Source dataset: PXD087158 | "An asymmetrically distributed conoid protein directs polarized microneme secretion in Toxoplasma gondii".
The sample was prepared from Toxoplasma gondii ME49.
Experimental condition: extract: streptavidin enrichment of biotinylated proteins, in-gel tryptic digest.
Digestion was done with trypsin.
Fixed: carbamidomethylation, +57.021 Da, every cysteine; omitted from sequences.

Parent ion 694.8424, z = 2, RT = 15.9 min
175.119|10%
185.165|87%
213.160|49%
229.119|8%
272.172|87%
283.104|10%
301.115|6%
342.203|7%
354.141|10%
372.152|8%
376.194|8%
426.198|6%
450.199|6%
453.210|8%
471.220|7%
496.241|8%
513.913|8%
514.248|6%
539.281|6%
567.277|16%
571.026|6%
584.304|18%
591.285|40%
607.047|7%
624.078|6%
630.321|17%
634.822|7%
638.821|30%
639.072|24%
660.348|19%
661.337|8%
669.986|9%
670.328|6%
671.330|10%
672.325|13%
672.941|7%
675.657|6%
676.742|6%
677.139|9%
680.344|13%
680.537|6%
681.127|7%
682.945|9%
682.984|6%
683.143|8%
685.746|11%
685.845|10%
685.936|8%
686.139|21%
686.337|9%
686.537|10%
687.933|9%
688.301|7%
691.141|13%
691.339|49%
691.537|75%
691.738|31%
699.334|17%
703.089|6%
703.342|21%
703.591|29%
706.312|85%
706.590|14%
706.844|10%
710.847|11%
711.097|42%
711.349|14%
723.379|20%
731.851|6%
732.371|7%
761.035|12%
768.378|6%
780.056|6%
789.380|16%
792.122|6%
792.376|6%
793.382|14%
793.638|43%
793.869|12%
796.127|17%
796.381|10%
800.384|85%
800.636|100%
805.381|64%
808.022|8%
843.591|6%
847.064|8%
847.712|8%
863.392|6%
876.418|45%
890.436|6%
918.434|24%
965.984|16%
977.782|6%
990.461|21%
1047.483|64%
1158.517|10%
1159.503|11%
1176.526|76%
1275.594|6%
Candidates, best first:
* LVEGNAVDTNNSR (prob. 99%)
Calculated mass: 1387.6692 Da; Mass error: +0.8 ppm; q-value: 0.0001; Protein match: non-specific serine/threonine protein kinase (TGME49_253440, S8FAN7); Residues: 394-406; Measured neutral mass: 1387.670 Da; Residues whose order the peaks leave open: T9-N10, N11-S12
Peak identities: 175.119 (y1), 376.194 (y3), 591.285 (y5), 706.312 (y6), 805.381 (y7), 876.418 (y8), 990.461 (y9), 1047.483 (y10), 1176.526 (y11), 1275.594 (y12), 213.160 (b2), 342.203 (b3), 584.304 (b6), 688.301 (y6-H2O), 1158.517 (y11-H2O), 1159.503 (y11-NH3), 496.241 (b5-NH3), 567.277 (b6-NH3), 185.165 (a2), 283.104 (internal EGN-H2O), 301.115 (internal EGN), 372.152 (internal EGNA)